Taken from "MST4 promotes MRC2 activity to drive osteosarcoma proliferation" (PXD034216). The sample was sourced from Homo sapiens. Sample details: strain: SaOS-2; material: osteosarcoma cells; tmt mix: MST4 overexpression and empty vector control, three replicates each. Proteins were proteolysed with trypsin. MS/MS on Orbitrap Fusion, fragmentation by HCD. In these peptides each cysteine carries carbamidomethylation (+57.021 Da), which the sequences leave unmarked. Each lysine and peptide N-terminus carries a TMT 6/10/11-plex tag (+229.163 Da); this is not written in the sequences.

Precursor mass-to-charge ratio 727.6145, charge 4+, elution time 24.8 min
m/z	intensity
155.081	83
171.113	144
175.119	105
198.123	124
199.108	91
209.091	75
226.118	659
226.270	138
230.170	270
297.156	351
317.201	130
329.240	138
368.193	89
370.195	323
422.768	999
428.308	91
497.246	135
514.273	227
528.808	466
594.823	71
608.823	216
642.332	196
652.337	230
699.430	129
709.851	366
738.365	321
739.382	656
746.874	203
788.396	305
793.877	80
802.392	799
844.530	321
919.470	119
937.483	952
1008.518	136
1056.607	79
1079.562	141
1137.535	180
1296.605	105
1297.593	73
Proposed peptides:
1) AKADPDCSN[Deamidated]GQPQAAPTPGAPQNR (confidence 98%)
Modifications: deamidation on N9
Molecular formula: C115[13C]8H197N35[15N]2O42S
Monoisotopic mass: 2906.4347 Da
Error: -2.0 ppm
Cleavages seen: 14 of 23
From protein: Splicing factor YJU2 (YJU2, Q9BW85)
Measured neutral mass: 2906.429 Da
Order not shown by the fragments: A1-D4, P5-D6, P12-Q13, P16-T17, G19-A20, P21-N23
Fragment annotation:
- 175.119: y1
- 514.273: y4
- 642.332: y6
- 739.382: y7
- 370.195: y7^2
- 937.483: y9
- 1008.518: y10
- 1079.562: y11
- 844.530: b4
- 422.768: b4^2
- 1056.607: b6
- 528.808: b6^2
- 608.823: b7^2
- 652.337: b8^2
- 709.851: b9^2
- 738.365: b10^2
- 802.392: b11^2
- 497.246: y4-17
- 919.470: y9-18
- 793.877: b11-17^2
- 155.081: int. PG
- 171.113: int. PT-28
- 198.123: int. QP-28
- 199.108: int. PT
- 226.118: int. QP
- 297.156: int. PQA
- 368.193: int. PQAA
- 230.170: intact tag